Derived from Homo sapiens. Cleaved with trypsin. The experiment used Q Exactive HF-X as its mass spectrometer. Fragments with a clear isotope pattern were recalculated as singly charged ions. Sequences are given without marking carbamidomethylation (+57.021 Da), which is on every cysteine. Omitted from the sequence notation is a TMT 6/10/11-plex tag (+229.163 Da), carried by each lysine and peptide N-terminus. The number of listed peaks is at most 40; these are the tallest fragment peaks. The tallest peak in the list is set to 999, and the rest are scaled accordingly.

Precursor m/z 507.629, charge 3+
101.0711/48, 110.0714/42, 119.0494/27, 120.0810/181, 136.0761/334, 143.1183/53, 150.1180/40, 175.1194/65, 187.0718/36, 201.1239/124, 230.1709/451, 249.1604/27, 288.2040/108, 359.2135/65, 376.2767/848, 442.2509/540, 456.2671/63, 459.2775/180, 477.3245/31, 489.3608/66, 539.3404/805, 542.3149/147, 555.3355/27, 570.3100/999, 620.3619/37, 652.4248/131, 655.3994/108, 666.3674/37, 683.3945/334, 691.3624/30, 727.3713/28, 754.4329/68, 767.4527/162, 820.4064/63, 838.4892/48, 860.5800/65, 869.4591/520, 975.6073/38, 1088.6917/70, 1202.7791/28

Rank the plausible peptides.
PDQLADLYK
Confidence: near certain
Other contenders: none

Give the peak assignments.
immonium Q	101.07
immonium Y	136.08
internal AD	187.07
intact tag	230.17
y1+	376.28
b2+	442.25
y2+	539.34
a3+	542.31
b3+	570.31
y3+	652.42
a4+	655.40
b4-NH3+	666.37
b4+	683.39
b5+	754.43
y4+	767.45
y5+	838.49
b6+	869.46

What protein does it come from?
Alpha-enolase (ENO1, P06733), residues 273 to 281.